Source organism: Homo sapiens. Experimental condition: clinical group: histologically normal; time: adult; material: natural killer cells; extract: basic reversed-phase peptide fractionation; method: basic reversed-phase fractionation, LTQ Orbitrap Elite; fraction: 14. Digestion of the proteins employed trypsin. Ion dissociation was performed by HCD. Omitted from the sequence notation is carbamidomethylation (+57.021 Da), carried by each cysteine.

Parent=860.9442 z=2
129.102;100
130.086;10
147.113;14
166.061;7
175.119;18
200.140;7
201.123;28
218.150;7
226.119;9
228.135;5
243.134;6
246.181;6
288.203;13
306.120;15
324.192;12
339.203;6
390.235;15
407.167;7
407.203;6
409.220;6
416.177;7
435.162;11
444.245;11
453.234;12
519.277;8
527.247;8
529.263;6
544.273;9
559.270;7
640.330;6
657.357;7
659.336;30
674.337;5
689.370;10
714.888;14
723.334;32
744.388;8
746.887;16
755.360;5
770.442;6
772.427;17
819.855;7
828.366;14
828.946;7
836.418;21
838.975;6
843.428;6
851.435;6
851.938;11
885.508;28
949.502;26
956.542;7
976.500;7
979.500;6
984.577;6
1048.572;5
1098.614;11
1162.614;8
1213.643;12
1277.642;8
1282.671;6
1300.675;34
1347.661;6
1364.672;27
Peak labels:
y(1) +K	147.113
y(2) +V	246.181
y(4) +GS	390.235
y(5) +E	519.277
y(7) +GM(+15.99)	723.334
y(8) +L	836.418
y(9) +L	949.502
y(10) +V	1048.572
y(11) +N	1162.614
y(12) +D	1277.642
y(13) +S	1364.672
y(14)(2+) +K	746.887
b(4)	444.245
b(5) +D	559.270
y(1)-H2O	129.102
y(1)-NH3	130.086
y(7)-CH4SO	659.336
y(9)-CH4SO	885.508
y(10)-CH4SO	984.577
y(11)-CH4SO	1098.614
y(12)-CH4SO	1213.643
y(13)-CH4SO	1300.675
y(14)-CH4SO(2+)	714.888
b(3)-H2O	339.203
b(7)-NH3	755.360
a(2)	201.123
precursor-CH4SO(2+)	828.946
precursor-H2O(2+)	851.938
internal-SDNV	416.177
Interpretation: DIKSDNVLLGM(+15.99)EGSVK (0.99)
Mods: oxidation on M11; Calculated mass: 1719.8713 Da; Error: +1.5 ppm; Backbone bonds with an ion: 12 of 15; Measured neutral mass: 1719.874 Da; Residues the ladder does not order: D1-I2, G10-M11, G13-S14